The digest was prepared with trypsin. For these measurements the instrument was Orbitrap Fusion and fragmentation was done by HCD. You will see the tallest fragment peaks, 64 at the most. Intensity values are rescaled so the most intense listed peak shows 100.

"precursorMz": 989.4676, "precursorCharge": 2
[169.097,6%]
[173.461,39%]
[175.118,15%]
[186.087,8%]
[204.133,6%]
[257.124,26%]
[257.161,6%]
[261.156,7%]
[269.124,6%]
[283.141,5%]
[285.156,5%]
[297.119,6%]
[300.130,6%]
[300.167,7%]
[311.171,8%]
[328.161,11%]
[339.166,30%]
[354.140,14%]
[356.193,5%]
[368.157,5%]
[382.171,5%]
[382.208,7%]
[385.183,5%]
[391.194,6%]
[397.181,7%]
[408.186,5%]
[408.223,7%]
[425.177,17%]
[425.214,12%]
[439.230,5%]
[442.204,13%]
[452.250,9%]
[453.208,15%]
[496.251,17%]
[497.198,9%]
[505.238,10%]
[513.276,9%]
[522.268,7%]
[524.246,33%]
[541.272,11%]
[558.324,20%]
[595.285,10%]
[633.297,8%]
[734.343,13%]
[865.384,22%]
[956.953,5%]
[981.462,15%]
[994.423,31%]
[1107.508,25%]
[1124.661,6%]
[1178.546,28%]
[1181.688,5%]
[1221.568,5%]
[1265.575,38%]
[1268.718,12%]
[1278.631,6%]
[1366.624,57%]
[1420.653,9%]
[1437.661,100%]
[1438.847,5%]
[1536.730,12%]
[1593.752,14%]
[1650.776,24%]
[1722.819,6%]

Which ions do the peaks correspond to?
1437.661 y13
1366.624 y12
1265.575 y11
524.246 b7-NH3
994.423 y8
1178.546 y10
257.124 b3
1107.508 y9
1650.776 y16
865.384 y7
425.177 b6-NH3
175.118 y1
1593.752 y15
442.204 b6
734.343 y6
1536.730 y14
328.161 b4
541.272 b7
505.238 y4
595.285 b8-NH3
513.276 a7
633.297 y5
186.087 int. AN
300.167 a4
391.194 y3
300.130 int. NAGG
385.183 b5
285.156 int. AGGV
368.157 b5-NH3

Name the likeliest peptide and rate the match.
AANAGGVATSALEMTQNSER, probability 99%

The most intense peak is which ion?
Identity of m/z 1437.661: y13 - the last 13 residues (ATSALEMTQNSER), charge 1+.